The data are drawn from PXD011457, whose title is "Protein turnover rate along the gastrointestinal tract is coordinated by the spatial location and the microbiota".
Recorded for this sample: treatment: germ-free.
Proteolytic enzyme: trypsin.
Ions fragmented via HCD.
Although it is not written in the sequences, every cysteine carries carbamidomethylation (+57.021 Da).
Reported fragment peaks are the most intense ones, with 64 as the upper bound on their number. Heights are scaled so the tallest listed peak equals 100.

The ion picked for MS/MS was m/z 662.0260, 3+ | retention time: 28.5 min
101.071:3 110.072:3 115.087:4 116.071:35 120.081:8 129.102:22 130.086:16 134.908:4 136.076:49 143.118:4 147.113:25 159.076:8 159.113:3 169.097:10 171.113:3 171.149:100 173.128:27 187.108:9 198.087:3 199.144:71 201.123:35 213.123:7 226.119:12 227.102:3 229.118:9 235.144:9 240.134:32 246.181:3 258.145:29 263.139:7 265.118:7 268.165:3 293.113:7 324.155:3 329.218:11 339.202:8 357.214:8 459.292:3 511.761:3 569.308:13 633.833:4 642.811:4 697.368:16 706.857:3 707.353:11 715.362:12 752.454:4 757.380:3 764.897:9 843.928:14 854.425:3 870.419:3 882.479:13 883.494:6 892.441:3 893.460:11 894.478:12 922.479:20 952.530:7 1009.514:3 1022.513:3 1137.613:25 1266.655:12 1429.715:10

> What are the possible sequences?
VVVSAVYEGGAAERHGGVVK - firm, 99%

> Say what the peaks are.
| m/z | ion |
|---|---|
| 171.149 | a2 |
| 199.144 | b2 |
| 136.076 | imm Y |
| 240.134 | int(VSA-H2O) |
| 258.145 | int(VSA) |
| 173.128 | y3^2 |
| 147.113 | y1 |
| 1137.613 | y12 |
| 129.102 | y1-H2O |
| 130.086 | y1-NH3 |
| 843.928 | y17^2 |
| 569.308 | y12^2 |
| 715.362 | y14^2 |
| 1266.655 | y13 |
| 893.460 | y18^2 |
| 169.097 | int(VS-H2O) |
| 1429.715 | y14 |
| 187.108 | int(VS) |
| 235.144 | int(VY-CO) |
| 764.897 | y15^2 |
| 357.214 | int(VVSA) |
| 159.076 | int(SA) |
| 293.113 | int(YE) |
| 952.530 | y9 |
| 263.139 | int(VY) |
| 265.118 | int(YE-CO) |
| 143.118 | int(AV-CO) |
| 633.833 | y13^2 |
| 752.454 | y7 |
| 159.113 | int(VS-CO) |
| 246.181 | y2 |
| 171.113 | int(AV) |
| 459.292 | y5 |
| 110.072 | imm H |